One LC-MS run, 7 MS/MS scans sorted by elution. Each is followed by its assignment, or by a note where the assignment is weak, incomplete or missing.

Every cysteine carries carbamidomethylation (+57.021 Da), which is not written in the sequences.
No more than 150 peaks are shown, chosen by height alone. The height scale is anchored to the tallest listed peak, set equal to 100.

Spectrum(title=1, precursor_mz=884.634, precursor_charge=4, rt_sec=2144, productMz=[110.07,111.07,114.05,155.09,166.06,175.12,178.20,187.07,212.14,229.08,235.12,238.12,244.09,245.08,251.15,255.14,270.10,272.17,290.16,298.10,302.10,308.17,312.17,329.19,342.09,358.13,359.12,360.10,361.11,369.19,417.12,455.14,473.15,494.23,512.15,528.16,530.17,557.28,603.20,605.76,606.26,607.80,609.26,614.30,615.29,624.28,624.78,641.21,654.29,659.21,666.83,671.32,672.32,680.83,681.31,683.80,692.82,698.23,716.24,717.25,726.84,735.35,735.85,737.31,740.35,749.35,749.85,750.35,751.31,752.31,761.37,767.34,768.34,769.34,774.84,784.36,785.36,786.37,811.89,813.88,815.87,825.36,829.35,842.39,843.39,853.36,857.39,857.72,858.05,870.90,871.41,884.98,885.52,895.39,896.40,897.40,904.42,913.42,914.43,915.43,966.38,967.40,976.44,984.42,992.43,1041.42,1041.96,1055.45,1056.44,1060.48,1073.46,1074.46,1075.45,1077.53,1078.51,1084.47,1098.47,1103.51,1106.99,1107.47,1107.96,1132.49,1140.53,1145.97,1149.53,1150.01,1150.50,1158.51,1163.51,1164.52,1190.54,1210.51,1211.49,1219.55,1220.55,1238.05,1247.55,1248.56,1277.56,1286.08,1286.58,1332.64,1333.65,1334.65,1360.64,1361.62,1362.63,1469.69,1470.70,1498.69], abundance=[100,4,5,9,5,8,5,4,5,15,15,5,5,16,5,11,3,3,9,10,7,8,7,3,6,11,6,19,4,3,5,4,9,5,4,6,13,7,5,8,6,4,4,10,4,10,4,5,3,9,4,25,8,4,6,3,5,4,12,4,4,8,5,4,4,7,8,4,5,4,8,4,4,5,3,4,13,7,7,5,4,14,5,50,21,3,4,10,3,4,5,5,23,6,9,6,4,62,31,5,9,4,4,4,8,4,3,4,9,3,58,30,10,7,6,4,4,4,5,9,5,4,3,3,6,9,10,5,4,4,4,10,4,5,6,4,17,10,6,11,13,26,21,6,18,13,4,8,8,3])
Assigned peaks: 175.12 = y1 +R | 272.17 = y2 +P | 557.28 = y7 | 614.30 = y8 +G | 671.32 = y9 +G | 785.36 = y10 +N | 842.39 = y11 +G | 913.42 = y12 +A | 1073.46 = y13 +C | 1210.51 = y14 +H | 605.76 = y14++ | 359.12 = b3 +[Carbamyl]-ADE | 1163.51 = b25++ | 255.14 = y2-NH3 | 312.17 = y3-NH3 | 369.19 = y4-NH3 | 654.29 = y9-NH3 | 768.34 = y10-NH3 | 825.36 = y11-NH3 | 896.40 = y12-NH3 | 1056.44 = y13-NH3 | 1098.47 = b24-NH3++ | 187.07 = int(GE) | 235.12 = int(HP) | 244.09 = int(GEG) | 245.08 = int(DE) | 251.15 = int(IH) | 270.10 = int(HC-CO) | 298.10 = int(HC) | 302.10 = int(EDG) | 308.17 = int(GIH) | 342.09 = int(DED-H2O) | 360.10 = int(DED) | 417.12 = int(DEDG) | 110.07 = imm(H) | 111.07 = imm(H) 13C | 361.11 = int(DED) 13C | 606.26 = y14++ 13C | 672.32 = y9 13C | 786.37 = y10 13C | 843.39 = y11 13C | 897.40 = y12-NH3 13C | 914.43 = y12 13C | 915.43 = y12 13C2 | 1074.46 = y13 13C | 1075.45 = y13 13C2
Ranking:
  [Carbamyl]-ADEDGEGIHPSAPHRNGGGGGGSGLHCAGNGGGGGGGPR	0.35
  another sequence or form	0.65

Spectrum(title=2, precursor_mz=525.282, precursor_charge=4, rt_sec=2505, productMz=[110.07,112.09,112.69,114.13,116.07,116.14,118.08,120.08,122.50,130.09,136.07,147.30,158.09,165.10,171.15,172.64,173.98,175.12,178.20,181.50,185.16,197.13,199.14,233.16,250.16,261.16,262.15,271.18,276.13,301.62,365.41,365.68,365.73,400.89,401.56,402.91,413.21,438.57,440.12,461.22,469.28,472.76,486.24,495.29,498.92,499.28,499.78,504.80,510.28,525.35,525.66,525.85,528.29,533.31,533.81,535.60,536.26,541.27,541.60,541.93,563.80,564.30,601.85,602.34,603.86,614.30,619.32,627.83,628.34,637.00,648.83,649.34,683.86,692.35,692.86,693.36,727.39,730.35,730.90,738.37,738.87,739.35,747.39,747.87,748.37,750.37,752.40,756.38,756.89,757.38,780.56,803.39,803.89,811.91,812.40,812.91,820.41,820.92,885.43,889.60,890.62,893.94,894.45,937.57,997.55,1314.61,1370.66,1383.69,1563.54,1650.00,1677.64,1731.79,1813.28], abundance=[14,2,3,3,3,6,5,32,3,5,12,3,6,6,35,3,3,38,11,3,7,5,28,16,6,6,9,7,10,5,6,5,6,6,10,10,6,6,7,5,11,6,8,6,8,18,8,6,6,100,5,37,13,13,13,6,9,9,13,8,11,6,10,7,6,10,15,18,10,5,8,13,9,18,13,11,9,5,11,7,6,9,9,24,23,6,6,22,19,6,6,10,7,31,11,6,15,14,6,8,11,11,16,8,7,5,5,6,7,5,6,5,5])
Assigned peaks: 175.12 = y1 +R | 262.15 = y2 +S | 486.24 = y4 +SH | 614.30 = y5 +Q | 727.39 = y6 +I | 997.55 = y8 +NK[Dimethyl] | 499.28 = y8++ | 563.80 = y9++ +E | 627.83 = y10++ +Q | 1383.69 = y11 +E | 692.35 = y11++ | 756.38 = y12++ +Q | 820.41 = y13++ +Q | 893.94 = y14++ +F | 199.14 = b2 +VV | 158.09 = y1-NH3 | 619.32 = y10-NH3++ | 747.39 = y12-H2O++ | 747.87 = y12-NH3++ | 811.91 = y13-NH3++ | 885.43 = y14-NH3++ | 171.15 = a2 | 233.16 = int(IF-CO) | 261.16 = int(IF) | 276.13 = int(FQ) | 110.07 = imm(H) | 112.09 = imm(R-NH3) | 120.08 = imm(F) | 499.78 = y8++ 13C | 564.30 = y9++ 13C | 628.34 = y10++ 13C | 692.86 = y11++ 13C | 693.36 = y11++ 13C2 | 748.37 = y12-NH3++ 13C | 756.89 = y12++ 13C | 820.92 = y13++ 13C | 894.45 = y14++ 13C
Ranking:
  VVIFQQEQENK[Dimethyl]IQSHSR	0.90
Monoisotopic mass: 2097.0967 Da
Matched intensity: 46%

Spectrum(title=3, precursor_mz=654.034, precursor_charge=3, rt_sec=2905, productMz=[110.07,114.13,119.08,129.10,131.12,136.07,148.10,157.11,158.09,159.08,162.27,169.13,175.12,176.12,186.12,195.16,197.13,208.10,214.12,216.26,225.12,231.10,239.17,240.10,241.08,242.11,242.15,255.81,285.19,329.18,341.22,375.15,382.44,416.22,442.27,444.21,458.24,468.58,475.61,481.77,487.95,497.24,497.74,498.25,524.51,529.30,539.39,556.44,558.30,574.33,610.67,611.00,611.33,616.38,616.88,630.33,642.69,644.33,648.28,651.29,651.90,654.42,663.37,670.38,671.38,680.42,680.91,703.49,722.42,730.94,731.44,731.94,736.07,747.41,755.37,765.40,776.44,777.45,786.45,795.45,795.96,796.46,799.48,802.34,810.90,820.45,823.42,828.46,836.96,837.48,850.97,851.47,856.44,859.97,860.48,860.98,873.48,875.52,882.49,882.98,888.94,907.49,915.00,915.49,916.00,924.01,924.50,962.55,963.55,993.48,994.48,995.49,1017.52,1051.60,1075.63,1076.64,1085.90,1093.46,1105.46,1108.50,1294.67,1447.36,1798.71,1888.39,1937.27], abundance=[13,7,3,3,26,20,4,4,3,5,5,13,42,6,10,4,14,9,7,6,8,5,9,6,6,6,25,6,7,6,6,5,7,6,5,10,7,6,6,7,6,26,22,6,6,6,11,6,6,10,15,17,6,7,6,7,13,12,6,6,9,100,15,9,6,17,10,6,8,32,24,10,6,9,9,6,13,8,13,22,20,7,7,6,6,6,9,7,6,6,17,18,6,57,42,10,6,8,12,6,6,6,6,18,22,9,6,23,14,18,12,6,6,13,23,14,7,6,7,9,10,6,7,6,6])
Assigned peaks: 175.12 = y1 +R | 663.37 = y6 | 776.44 = y7 +L | 875.52 = y8 +V | 962.55 = y9 +S | 481.77 = y9++ | 1075.63 = y10 +I | 616.38 = y11++ +K[Dimethyl] | 651.90 = y12++ +A | 680.42 = y13++ +G | 730.94 = y14++ +T | 795.45 = y15++ +E | 859.97 = y16++ +E | 924.01 = y17++ +Q | 242.15 = b2 +LQ | 157.11 = y1-H2O | 158.09 = y1-NH3 | 722.42 = y14-NH3++ | 786.45 = y15-H2O++ | 850.97 = y16-H2O++ | 915.00 = y17-H2O++ | 915.49 = y17-NH3++ | 225.12 = b2-NH3 | 285.19 = int(GAK[Dimethyl]) | 616.88 = y11++ 13C | 680.91 = y13++ 13C | 731.44 = y14++ 13C | 777.45 = y7 13C | 795.96 = y15++ 13C | 796.46 = y15++ 13C2 | 851.47 = y16-H2O++ 13C | 860.48 = y16++ 13C | 860.98 = y16++ 13C2 | 916.00 = y17-NH3++ 13C | 963.55 = y9 13C | 1076.64 = y10 13C
Ranking:
  LQEETGAK[Dimethyl]ISVLGK[Dimethyl]GSMR	0.90
Monoisotopic mass: 1959.0823 Da
Matched intensity: 42%

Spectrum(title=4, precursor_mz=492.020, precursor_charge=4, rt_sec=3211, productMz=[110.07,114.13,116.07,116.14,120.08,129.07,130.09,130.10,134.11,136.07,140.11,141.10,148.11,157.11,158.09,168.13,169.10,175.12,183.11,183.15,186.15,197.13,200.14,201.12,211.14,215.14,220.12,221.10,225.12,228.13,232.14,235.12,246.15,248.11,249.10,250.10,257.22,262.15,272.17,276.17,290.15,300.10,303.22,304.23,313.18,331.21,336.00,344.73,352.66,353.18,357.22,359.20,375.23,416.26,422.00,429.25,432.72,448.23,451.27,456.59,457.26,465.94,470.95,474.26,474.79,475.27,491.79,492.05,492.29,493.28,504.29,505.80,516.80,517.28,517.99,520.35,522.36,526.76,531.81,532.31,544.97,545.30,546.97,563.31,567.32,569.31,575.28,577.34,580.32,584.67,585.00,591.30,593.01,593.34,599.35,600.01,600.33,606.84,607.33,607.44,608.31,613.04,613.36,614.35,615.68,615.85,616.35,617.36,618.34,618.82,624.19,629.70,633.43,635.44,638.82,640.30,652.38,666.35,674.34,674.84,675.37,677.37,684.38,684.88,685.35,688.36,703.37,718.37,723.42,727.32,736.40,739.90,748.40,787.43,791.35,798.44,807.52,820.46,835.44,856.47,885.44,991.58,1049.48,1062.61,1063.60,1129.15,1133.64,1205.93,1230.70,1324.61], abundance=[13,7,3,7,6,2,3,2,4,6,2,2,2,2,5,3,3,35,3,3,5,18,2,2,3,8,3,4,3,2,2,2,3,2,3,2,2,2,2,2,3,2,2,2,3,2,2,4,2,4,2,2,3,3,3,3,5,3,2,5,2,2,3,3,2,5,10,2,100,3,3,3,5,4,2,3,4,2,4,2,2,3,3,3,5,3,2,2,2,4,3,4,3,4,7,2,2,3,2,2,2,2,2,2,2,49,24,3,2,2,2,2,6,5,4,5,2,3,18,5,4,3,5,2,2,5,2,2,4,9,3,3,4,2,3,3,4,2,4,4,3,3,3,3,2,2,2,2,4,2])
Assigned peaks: 175.12 = y1 +R | 262.15 = y2 +S | 375.23 = y3 +I | 504.29 = y4 +E | 617.36 = y5 +I | 748.40 = y6 +M | 835.44 = y7 +S | 991.58 = y8 +K[Dimethyl] | 1062.61 = y9 +A | 531.81 = y9++ | 1133.64 = y10 +A | 567.32 = y10++ | 1230.70 = y11 +P | 615.85 = y11++ | 684.38 = y12++ +H | 456.59 = y12+++ | 158.09 = y1-NH3 | 599.35 = y5-H2O | 600.33 = y5-NH3 | 606.84 = y11-H2O++ | 607.33 = y11-NH3++ | 675.37 = y12-H2O++ | 739.90 = y13-NH3++ | 225.12 = b2-H2O | 353.18 = b3-H2O | 580.32 = b5-H2O | 718.37 = b6-NH3 | 666.35 = b12-NH3++ | 215.14 = a2 | 169.10 = int(PA) | 110.07 = imm(H) | 532.31 = y9++ 13C | 616.35 = y11++ 13C | 684.88 = y12++ 13C
Ranking:
  EIQVQHPAAK[Dimethyl]SMIEISR	0.90
Monoisotopic mass: 1964.0513 Da
Matched intensity: 32%

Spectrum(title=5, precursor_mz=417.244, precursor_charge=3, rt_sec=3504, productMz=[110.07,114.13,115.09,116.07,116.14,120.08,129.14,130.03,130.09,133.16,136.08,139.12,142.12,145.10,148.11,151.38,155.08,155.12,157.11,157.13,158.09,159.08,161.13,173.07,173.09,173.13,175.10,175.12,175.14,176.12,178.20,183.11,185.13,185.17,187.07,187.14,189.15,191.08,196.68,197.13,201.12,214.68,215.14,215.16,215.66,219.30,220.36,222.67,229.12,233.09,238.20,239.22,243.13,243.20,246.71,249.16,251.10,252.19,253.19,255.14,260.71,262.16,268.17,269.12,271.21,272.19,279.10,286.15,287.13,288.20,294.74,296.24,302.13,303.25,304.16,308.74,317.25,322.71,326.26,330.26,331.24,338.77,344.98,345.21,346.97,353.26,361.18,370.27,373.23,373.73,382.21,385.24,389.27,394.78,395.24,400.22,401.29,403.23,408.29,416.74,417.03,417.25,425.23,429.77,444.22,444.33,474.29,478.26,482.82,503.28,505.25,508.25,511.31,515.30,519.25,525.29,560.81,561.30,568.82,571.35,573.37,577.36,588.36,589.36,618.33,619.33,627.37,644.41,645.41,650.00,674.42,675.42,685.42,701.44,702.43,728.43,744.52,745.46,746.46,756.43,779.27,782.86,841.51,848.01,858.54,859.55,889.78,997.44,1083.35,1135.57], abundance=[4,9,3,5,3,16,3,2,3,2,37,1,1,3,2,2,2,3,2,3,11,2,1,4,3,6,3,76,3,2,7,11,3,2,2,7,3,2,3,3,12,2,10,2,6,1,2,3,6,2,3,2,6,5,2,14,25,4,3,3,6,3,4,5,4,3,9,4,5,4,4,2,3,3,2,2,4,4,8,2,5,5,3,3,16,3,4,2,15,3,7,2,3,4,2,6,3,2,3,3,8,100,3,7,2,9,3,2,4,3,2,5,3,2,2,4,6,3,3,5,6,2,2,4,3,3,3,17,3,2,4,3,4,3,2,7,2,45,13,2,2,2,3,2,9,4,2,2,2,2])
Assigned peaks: 175.12 = y1 +R | 331.24 = y2 +K[Dimethyl] | 444.33 = y3 +I | 222.67 = y3++ | 573.37 = y4 +E | 644.41 = y5 +A | 322.71 = y5++ | 745.46 = y6 +T | 373.23 = y6++ | 858.54 = y7 +I | 429.77 = y7++ | 511.31 = y8++ +Y | 568.82 = y9++ +D | 229.12 = b2 +LD | 157.11 = y1-H2O | 158.09 = y1-NH3 | 627.37 = y5-NH3 | 728.43 = y6-NH3 | 841.51 = y7-NH3 | 201.12 = a2 | 417.25 = prec+++ | 145.10 = int(TA-CO) | 155.08 = int(TA-H2O) | 173.09 = int(TA) | 187.14 = int(IT-CO) | 197.13 = int(IT-H2O) | 215.14 = int(IT) | 243.13 = int(EI) | 251.10 = int(DY-CO) | 279.10 = int(DY) | 302.13 = int(TAE) | 136.08 = imm(Y) | 176.12 = y1 13C | 373.73 = y6++ 13C | 645.41 = y5 13C | 746.46 = y6 13C | 859.55 = y7 13C
Ranking:
  LDYITAEIK[Dimethyl]R	0.90
Monoisotopic mass: 1248.7078 Da
Matched intensity: 54%

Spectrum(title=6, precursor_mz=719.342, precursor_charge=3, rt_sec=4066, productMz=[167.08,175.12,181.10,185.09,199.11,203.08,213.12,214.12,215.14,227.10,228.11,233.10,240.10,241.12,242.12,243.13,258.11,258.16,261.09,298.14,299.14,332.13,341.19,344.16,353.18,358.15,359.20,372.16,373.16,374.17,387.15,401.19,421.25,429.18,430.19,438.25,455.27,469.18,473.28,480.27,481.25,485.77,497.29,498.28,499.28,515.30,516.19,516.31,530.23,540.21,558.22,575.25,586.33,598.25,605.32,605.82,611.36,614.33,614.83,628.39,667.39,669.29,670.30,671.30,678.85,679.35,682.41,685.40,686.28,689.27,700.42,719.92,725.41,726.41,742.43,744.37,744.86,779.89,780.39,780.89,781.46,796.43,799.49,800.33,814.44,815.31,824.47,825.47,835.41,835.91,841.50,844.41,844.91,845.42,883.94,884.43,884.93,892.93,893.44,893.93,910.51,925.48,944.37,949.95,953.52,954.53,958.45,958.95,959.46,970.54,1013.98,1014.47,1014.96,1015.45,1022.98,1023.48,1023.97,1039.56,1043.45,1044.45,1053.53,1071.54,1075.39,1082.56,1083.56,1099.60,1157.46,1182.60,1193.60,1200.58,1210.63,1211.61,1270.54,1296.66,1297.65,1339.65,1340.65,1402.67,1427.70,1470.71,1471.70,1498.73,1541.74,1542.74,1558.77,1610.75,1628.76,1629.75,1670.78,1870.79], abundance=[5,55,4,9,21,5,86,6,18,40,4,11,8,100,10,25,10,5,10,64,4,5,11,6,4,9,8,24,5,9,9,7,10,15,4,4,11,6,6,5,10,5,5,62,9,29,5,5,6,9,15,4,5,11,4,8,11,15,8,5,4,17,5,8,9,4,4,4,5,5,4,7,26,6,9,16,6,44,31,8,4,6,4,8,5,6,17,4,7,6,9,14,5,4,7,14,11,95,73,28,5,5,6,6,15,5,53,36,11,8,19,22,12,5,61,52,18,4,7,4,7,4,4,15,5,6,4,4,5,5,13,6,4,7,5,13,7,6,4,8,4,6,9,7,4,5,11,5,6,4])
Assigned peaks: 175.12 = y1 +R | 515.30 = y4 +PSR | 258.16 = y4++ | 628.39 = y5 +I | 742.43 = y6 +N | 841.50 = y7 +V | 421.25 = y7++ | 970.54 = y8 +E | 485.77 = y8++ | 1099.60 = y9 +E | 614.33 = y10++ +Q | 678.85 = y11++ +E | 744.37 = y12++ +M | 1558.77 = y13 +A | 779.89 = y13++ | 844.41 = y14++ +E | 892.93 = y15++ +P | 958.45 = y16++ +M | 241.12 = b2 +PE[Methyl] | 372.16 = b3 +M | 598.25 = b5 +PE | 669.29 = b6 +A | 800.33 = b7 +M | 497.29 = y4-H2O | 498.28 = y4-NH3 | 611.36 = y5-NH3 | 725.41 = y6-NH3 | 824.47 = y7-NH3 | 953.52 = y8-NH3 | 1082.56 = y9-NH3 | 605.32 = y10-H2O++ | 605.82 = y10-NH3++ | 1339.65 = y11-NH3 | 1470.71 = y12-NH3 | 1541.74 = y13-NH3 | 1670.78 = y14-NH3 | 835.41 = y14-H2O++ | 883.94 = y15-H2O++ | 884.43 = y15-NH3++ | 949.95 = y16-NH3++ | 213.12 = a2 | 344.16 = a3 | 167.08 = int(PS-H2O) | 185.09 = int(PS) | 199.11 = int(PE-CO) | 203.08 = int(AM) | 227.10 = int(PE) | 233.10 = int(ME-CO) | 240.10 = int(EQ-H2O) | 258.11 = int(EQ) | 261.09 = int(ME) | 298.14 = int(PEA) | 332.13 = int(EAM) | 341.19 = int(PSR) | 358.15 = int(MPE) | 387.15 = int(EQE) | 429.18 = int(MPEA) | 558.22 = int(PEAME) | 686.28 = int(PEAMEQ) | 228.11 = int(PE) 13C | 242.12 = b2 13C | 299.14 = int(PEA) 13C | 373.16 = b3 13C | 499.28 = y4-NH3 13C | 516.31 = y4 13C | 614.83 = y10++ 13C | 726.41 = y6-NH3 13C | 744.86 = y12++ 13C | 780.39 = y13++ 13C | 780.89 = y13++ 13C2 | 825.47 = y7-NH3 13C | 835.91 = y14-H2O++ 13C | 844.91 = y14++ 13C | 884.93 = y15-NH3++ 13C | 893.44 = y15++ 13C | 893.93 = y15++ 13C2 | 954.53 = y8-NH3 13C | 958.95 = y16++ 13C | 1340.65 = y11-NH3 13C | 1542.74 = y13-NH3 13C
Ranking:
  PE[Methyl]MPEAMEQEEVNIPSRR	0.70
  another sequence or form	0.30

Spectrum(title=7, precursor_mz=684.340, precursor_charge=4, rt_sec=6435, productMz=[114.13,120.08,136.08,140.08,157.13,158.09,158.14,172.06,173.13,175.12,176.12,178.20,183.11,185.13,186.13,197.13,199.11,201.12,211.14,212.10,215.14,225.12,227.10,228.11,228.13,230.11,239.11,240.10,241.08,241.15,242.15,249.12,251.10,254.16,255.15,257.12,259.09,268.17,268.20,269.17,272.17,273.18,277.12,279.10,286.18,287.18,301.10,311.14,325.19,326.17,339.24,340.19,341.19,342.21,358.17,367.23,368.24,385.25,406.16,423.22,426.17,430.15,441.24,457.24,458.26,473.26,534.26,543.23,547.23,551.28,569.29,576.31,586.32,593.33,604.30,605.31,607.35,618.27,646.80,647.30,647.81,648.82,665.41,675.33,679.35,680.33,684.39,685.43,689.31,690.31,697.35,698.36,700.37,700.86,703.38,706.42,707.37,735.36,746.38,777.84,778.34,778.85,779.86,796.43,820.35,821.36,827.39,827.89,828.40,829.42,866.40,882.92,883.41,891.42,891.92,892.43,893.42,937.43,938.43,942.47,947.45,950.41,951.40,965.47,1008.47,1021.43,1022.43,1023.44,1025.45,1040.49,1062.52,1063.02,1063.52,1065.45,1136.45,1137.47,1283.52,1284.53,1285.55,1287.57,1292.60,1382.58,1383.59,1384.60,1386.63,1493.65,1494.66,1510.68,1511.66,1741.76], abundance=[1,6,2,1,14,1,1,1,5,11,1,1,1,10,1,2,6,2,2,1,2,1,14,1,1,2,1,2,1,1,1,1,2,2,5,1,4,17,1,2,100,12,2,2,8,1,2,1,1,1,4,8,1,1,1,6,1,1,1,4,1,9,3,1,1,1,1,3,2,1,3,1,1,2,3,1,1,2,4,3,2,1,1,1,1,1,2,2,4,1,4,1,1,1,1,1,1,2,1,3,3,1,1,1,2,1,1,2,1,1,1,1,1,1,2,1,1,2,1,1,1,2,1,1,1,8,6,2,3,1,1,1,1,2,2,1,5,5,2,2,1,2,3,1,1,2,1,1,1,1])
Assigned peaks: 175.12 = y1 +R | 272.17 = y2 +P | 547.23 = y4 +CD | 618.27 = y5 +A | 689.31 = y6 +A | 820.35 = y7 +M | 951.40 = y8 +M | 1292.60 = y11 +AK[Dimethyl]N | 646.80 = y11++ | 777.84 = y13++ +FD | 827.39 = y14++ +V | 891.42 = y15++ +Q | 1062.52 = y18++ +LTQ | 185.13 = b2 +AL | 286.18 = b3 +T | 385.25 = b4 +V | 158.09 = y1-NH3 | 254.16 = y2-H2O | 255.15 = y2-NH3 | 268.17 = b3-H2O | 367.23 = b4-H2O | 593.33 = b6-H2O | 706.42 = b7-H2O | 157.13 = a2 | 173.13 = int(TV-CO) | 183.11 = int(TV-H2O) | 197.13 = int(VP) | 199.11 = int(PE-CO) | 201.12 = int(TV) | 212.10 = int(TQ-H2O) | 215.14 = int(LT) | 227.10 = int(PE) | 228.13 = int(QV) | 230.11 = int(TQ) | 257.12 = int(QQ) | 340.19 = int(PEL) | 342.21 = int(AK[Dimethyl]N) | 358.17 = int(TQQ) | 441.24 = int(PELT) | 457.24 = int(TQQV) | 473.26 = int(AK[Dimethyl]NM) | 569.29 = int(PELTQ) | 697.35 = int(PELTQQ) | 120.08 = imm(F) | 158.14 = a2 13C | 176.12 = y1 13C | 186.13 = b2 13C | 228.11 = int(PE) 13C | 269.17 = b3-H2O 13C | 273.18 = y2 13C | 287.18 = b3 13C | 341.19 = int(PEL) 13C | 368.24 = b4-H2O 13C | 647.30 = y11++ 13C | 647.81 = y11++ 13C2 | 690.31 = y6 13C | 778.34 = y13++ 13C | 827.89 = y14++ 13C | 828.40 = y14++ 13C2 | 1063.02 = y18++ 13C | 1063.52 = y18++ 13C2
Ranking:
  ALTVPELTQQVFDAK[Dimethyl]NMMAACDPR	0.85
  another sequence or form	0.15
Monoisotopic mass: 2733.3288 Da
Matched intensity: 66%

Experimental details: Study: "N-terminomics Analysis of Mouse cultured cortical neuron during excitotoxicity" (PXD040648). organism=Mus musculus. RIPA lysates, acetone precipitation, reduction/alkylation, light/heavy formaldehyde dimethylation, 1:1 mixing, trypsin digestion, polyglycerol-aldehyde negative selection of N-terminal peptides (TAILS), SDB-RPS desalting, fractionation, LC-MS/MS on LTQ-Orbitrap. Sample details: strain: C57BL/6; material: primary cortical neurons (embryonic, 7 days in vitro); medium: neurobasal medium with B27; extract: N-terminal peptide enrichment (TAILS); fraction: fraction 2. Protease: trypsin. Fragmentation was carried out by HCD, with LTQ Orbitrap as the instrument.